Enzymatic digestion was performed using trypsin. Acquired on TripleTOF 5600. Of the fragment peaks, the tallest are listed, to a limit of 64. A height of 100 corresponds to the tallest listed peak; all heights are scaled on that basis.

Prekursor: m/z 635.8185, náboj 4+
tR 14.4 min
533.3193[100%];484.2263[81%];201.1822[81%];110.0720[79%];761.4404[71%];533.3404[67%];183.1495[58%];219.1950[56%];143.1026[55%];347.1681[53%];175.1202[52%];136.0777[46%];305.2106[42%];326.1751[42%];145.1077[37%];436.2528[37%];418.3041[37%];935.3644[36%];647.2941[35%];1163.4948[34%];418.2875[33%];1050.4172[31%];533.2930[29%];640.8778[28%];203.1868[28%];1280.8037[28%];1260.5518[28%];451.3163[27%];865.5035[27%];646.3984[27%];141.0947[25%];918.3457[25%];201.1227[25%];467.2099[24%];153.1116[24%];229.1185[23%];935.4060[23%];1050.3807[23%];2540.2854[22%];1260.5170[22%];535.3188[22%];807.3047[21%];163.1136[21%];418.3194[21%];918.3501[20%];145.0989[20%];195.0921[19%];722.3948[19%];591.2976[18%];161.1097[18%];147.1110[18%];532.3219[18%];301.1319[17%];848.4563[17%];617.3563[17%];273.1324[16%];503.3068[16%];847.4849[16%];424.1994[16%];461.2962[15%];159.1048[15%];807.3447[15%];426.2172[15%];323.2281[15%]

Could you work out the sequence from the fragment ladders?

Precursor m/z 635.8185, charge 4+, neutral mass 2539.245 Da.

Here is the y series, read from the C-terminus and starting from water plus a proton (19.018):
y1 175.1202: +156.1024 = R
y3 347.1681: +172.0479 = a gap that may be D + G (this step gives no order)
y4 484.2263: +137.0582 = H
y5 647.2941: +163.0678 = Y
y7 935.3644: +288.0703 = a gap that may be C(+57.02) + Q (this step gives no order)
y9 1163.4948: +228.1304 = a gap that may be D + L/I, or E + V (this step gives no order)
y10 1260.5518: +97.0570 = P
MH+ - last y ion: 1279.70 = an unassigned stretch

From the N-terminus, the b series, with one proton (1.007) as its origin:
b1 418.3041: +417.2968 = L/I with the terminal +304.21
b2 533.3193: +115.0152 = D
b3 646.3984: +113.0791 = L/I
b4 761.4404: +115.0420 = D
b5 848.4563: +87.0159 = S

From b 848.4563, y 1260.5518 and the neutral mass: 432.25 = K(+304.21)

These steps get as far as [iTRAQ8plex]-LDLDSK[iTRAQ8plex]P<228.1304><288.0703>YH<172.0479>R, leaving the gaps open. I and L are not distinguished.

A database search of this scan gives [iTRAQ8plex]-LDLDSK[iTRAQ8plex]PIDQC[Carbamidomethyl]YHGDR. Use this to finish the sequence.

ID accounts for the 228.1304 gap (calc. 228.111).
QC[Carbamidomethyl] accounts for the 288.0703 gap (calc. 288.089).
GD accounts for the 172.0479 gap (calc. 172.048).
Peptide mass: 2539.295 Da (calculated).

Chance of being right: 0.99
Interpreted peaks: 110.0720 imm. H; 136.0777 imm. Y; 175.1202 y1; 305.2106 tag ion; 347.1681 y3; 418.3041 b1; 484.2263 y4; 533.3193 b2; 640.8778 b6^2; 646.3984 b3; 647.2941 y5; 761.4404 b4; 807.3047 y6; 848.4563 b5; 918.3501 y7-NH3; 935.3644 y7; 1050.4172 y8; 1163.4948 y9; 1260.5518 y10